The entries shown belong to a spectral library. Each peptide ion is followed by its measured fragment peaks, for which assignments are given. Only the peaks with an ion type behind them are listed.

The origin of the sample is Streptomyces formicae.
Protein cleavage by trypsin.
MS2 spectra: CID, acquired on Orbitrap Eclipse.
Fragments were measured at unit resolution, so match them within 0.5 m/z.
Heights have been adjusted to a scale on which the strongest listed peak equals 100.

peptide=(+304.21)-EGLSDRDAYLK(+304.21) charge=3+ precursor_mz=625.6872
    434.2	30 <b1>
    451.3	66 <y1>
    481.9	31 <b6++>
    491.3	15 <b2>
    535.4	100 <y6++>
    539.3	48 <b7++>
    564.4	38 <y2>
    656.3	16 <b9++>
    713.0	55 <b10++>
    721.4	44 <y10++>
    727.4	15 <y3>
    798.5	41 <y4>
    799.5	14 <y4 isotope>
    806.4	64 <b5>
    913.6	14 <y5>
Match probability: 0.99

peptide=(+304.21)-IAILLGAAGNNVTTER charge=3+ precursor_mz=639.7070
    304.2	6 <y2>
    405.2	19 <y3>
    406.2	3 <y3 isotope>
    414.8	21 <b5++>
    443.3	81 <b6++>
    478.8	100 <b7++>
    481.2	7 <y9++>
    506.2	33 <y4>
    507.3	7 <y4 isotope>
    514.3	75 <b8++>
    516.8	6 <y10++>
    542.8	26 <b9++>
    545.3	14 <y11++>
    601.8	4 <y12++>
    605.3	11 <y5>
    656.8	13 <b11++>
    706.4	64 <b12++>
    715.5	22 <b4>
    719.4	9 <y6>
    757.0	24 <b13++>
    798.5	9 <b14-H2O++>
    816.4	3 <y7-NH3>
    828.6	14 <b5>
    829.6	3 <b5 isotope>
    833.4	17 <y7>
    834.2	4 <y7 isotope>
    863.0	11 <b15-H2O++>
    871.9	3 <b15++>
    885.6	6 <b6>
    890.4	74 <y8>
    891.4	22 <y8 isotope>
    944.4	4 <y9-NH3>
    956.6	6 <b7>
    961.4	18 <y9>
    962.3	3 <y9 isotope>
    1027.7	3 <b8>
    1032.5	4 <y10>
    1089.5	10 <y11>
Match probability: 0.99

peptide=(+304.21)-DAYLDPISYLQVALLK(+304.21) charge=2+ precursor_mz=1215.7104
    420.2	12 <b1>
    451.3	12 <y1>
    564.4	7 <y2>
    677.5	14 <y3>
    748.7	13 <y4>
    767.3	18 <b4>
    768.4	9 <b4 isotope>
    882.4	100 <b5>
    883.5	12 <b5 isotope>
    1088.8	10 <y7>
    1092.5	17 <b7>
    1251.9	7 <y8>
    1324.6	20 <b9-H2O>
    1338.9	24 <y9>
    1339.9	10 <y9 isotope>
    1455.7	10 <b10>
    1548.9	92 <y11>
    1550.0	31 <y11 isotope>
    1583.8	8 <b11>
    1663.9	20 <y12>
    1682.9	26 <b12>
    1683.8	9 <b12 isotope>
    1735.8	8 <b13-H2O>
    1777.1	8 <y13>
    1866.9	10 <b14>
    1940.1	7 <y14>
    1980.1	11 <b15>
Match probability: 0.99

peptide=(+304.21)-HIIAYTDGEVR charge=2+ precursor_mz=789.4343
    274.2	24 <y2>
    414.3	11 <a1>
    442.3	51 <b1>
    460.2	71 <y4>
    527.3	4 <a2>
    555.4	30 <b2>
    588.4	5 <b8++>
    668.4	30 <b3>
    676.4	8 <y6>
    702.4	7 <b10++>
    739.4	22 <b4>
    780.3	23 <parent-H2O++>
    839.4	16 <y7>
    902.4	6 <b5>
    910.4	21 <y8>
    911.5	4 <y8 isotope>
    1023.5	58 <y9>
    1024.3	5 <y9 isotope>
    1100.6	5 <b7-H2O>
    1118.6	100 <b7>
    1136.6	51 <y10>
    1137.6	10 <y10 isotope>
    1304.6	38 <b9>
    1403.8	14 <b10>
Match probability: 0.99

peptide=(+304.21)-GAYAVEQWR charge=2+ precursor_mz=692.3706
    344.1	12 <y2-NH3>
    361.1	15 <y2>
    362.2	20 <b1>
    405.2	9 <a2>
    433.3	19 <b2>
    471.2	9 <y3-H2O>
    489.3	71 <y3>
    596.3	27 <b3>
    618.3	21 <y4>
    667.3	43 <b4>
    683.4	67 <parent-H2O++>
    717.4	19 <y5>
    766.4	85 <b5>
    767.4	9 <b5 isotope>
    788.3	19 <y6>
    895.5	100 <b6>
    951.6	28 <y7>
    952.5	14 <y7 isotope>
    1022.4	16 <y8>
    1023.5	85 <b7>
    1209.5	31 <b8>
Match probability: 0.99

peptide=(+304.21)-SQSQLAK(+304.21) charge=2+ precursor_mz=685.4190
    392.2	24 <b1>
    451.3	86 <y1>
    520.2	18 <b2>
    522.3	68 <y2>
    579.3	7 <a3>
    607.3	22 <b3>
    635.5	49 <y3>
    676.8	96 <parent-H2O++>
    735.4	44 <b4>
    746.5	9 <y4-NH3>
    763.4	17 <y4>
    848.5	60 <b5>
    849.3	8 <b5 isotope>
    850.5	26 <y5>
    919.5	100 <b6>
    920.4	11 <b6 isotope>
    961.5	11 <y6-NH3>
    978.6	32 <y6>
Match probability: 0.99